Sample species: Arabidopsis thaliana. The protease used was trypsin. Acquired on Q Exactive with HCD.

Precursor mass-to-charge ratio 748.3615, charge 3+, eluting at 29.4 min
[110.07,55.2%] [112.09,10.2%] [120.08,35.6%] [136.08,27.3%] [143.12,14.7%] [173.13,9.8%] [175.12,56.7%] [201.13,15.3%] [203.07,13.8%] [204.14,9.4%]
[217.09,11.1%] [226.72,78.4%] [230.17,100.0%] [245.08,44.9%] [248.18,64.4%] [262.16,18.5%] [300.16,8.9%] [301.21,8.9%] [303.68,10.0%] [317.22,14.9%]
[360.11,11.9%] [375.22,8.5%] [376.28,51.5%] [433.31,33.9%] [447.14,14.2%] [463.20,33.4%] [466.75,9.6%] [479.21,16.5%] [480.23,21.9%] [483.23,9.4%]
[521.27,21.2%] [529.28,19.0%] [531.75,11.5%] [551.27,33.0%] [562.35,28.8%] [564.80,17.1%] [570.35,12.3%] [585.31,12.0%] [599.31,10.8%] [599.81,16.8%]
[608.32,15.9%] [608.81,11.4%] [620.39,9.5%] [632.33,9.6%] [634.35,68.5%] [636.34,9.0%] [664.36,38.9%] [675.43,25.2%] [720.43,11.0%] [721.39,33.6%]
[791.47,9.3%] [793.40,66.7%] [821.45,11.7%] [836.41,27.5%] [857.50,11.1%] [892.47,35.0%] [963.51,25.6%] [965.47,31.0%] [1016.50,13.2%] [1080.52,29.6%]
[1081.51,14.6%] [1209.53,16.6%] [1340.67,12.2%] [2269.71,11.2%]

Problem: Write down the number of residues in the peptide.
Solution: Peptide length = 18 residues.

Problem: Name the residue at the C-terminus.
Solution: Arginine (R)

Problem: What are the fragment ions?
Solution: 175.12 [y1] | 262.16 [y2] | 480.23 [y3] | 551.27 [y4] | 664.36 [y5] | 793.40 [y6] | 892.47 [y7] | 963.51 [y8] | 521.27 [b3] | 634.35 [b4] | 721.39 [b5] | 836.41 [b6] | 965.47 [b7] | 1209.53 [b9] | 463.20 [y3-NH3] | 570.35 [b4-CH4SO] | 1016.50 [b8-CH4SO] | 300.16 [int(AVE)] | 360.11 [int(DED)] | 447.14 [int(SDED)] | 112.09 [R-NH3 immonium] | 230.17 [tag ion]

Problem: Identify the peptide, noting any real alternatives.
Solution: (+229.16)-SM(+15.99)GLSDEDEAAVELAW(+31.99)SR
Confidence: 90%

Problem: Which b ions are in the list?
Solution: b3, b4, b5, b6, b7 and b9.